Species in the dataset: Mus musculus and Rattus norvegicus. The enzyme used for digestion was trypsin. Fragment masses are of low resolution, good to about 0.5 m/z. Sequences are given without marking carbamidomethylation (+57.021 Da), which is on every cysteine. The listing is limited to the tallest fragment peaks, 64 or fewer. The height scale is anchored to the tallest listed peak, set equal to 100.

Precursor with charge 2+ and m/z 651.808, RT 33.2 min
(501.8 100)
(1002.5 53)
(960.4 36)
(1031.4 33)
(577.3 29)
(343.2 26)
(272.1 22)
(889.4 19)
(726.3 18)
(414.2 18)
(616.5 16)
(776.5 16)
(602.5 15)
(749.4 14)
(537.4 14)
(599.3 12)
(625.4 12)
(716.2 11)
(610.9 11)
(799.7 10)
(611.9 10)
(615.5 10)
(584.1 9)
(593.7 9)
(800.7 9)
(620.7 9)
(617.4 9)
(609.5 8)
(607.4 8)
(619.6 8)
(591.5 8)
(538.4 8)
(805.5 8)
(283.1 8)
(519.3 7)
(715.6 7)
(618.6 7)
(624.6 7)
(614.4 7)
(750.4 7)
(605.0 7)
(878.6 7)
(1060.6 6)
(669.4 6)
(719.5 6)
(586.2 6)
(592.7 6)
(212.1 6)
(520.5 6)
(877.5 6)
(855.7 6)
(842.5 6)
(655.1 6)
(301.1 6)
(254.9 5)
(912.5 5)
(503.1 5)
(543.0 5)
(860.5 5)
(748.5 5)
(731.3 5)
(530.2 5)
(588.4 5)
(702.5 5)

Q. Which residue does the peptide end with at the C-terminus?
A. Arginine, i.e. R.

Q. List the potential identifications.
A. [Formyl]-GGSAPEGAAYAAPR (90%)

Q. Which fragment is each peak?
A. 272.1 y2, 343.2 y3, 414.2 y4, 577.3 y5, 719.5 y7, 776.5 y8, 1002.5 y10, 501.8 y10(2+), 537.4 y11(2+), 609.5 y13(2+), 301.1 b4, 584.1 b7, 655.1 b8, 726.3 b9, 889.4 b10, 960.4 b11, 1031.4 b12, 212.1 b3-H2O, 283.1 b4-H2O

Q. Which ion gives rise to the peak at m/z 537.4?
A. m/z 537.4 is labelled y11(2+), which refers to the last 11 residues (APEGAAYAAPR), charge 2+.

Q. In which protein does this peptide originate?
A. Catenin delta-2 (Ctnnd2, O35927, Mus musculus), residues 280 to 293; the same sequence is also encoded elsewhere (other genes: 1).